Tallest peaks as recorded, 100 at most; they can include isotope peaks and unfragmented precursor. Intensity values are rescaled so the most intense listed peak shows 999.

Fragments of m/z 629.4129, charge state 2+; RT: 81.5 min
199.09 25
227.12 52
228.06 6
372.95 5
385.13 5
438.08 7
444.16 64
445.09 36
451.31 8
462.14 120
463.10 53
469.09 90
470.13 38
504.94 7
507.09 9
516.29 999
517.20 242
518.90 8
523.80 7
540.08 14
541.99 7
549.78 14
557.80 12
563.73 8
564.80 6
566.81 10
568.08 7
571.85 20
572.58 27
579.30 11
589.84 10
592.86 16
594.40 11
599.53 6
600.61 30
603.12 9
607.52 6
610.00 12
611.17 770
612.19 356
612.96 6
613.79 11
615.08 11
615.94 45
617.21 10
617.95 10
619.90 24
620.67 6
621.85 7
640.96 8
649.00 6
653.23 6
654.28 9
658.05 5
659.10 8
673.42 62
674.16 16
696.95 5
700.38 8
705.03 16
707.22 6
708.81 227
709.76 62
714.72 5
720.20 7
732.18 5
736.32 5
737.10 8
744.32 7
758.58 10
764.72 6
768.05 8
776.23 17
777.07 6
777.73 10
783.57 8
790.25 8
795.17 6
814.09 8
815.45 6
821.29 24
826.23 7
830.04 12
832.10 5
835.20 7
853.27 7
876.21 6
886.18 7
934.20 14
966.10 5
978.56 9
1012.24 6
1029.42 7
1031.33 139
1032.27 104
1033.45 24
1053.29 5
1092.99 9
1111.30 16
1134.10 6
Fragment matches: a2 (199.09); b2 (227.12); y4 (444.16); y9++ (516.29); a6 (673.42); y7 (821.29); y9 (1031.33); y9 iso1 (1032.27)
Potential peptides:
- LLPLYTLALIK: 50%
- LLPLYTLALLK: 50%
Leucine and isoleucine cannot be told apart here.
Observed mass: 1256.811 Da

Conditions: The digestion used trypsin. The experiment used CID for fragmentation. Fragment tolerance: 0.5 m/z.